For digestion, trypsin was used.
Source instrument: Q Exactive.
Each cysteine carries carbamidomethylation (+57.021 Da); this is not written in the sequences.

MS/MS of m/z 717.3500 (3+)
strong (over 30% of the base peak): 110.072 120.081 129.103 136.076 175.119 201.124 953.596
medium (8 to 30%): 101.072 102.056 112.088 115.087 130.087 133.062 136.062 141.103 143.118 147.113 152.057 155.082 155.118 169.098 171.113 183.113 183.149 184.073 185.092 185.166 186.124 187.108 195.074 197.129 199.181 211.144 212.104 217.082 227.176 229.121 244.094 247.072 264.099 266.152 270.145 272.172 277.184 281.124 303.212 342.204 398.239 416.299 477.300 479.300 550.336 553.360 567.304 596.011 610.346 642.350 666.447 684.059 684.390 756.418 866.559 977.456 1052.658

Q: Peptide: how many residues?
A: Length: 19 residues.

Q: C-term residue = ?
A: R (arginine).

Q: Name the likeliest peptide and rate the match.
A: NPS[+79.9663]LM[+15.9949]GSDEAVSSLLHLKR - confident, 98%

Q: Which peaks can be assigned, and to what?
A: 102.056 imm. E | 110.072 imm. H | 112.088 imm. R-NH3 | 175.119 y1 | 195.074 b2-NH3 | 212.104 b2 | 277.184 y4^2+ | 281.124 b3-H3PO4 | 303.212 y2 | 416.299 y3 | 477.300 y8^2+ | 553.360 y4 | 666.447 y5 | 684.390 y12^2+ | 756.418 y14^2+ | 866.559 y7 | 953.596 y8 | 1052.658 y9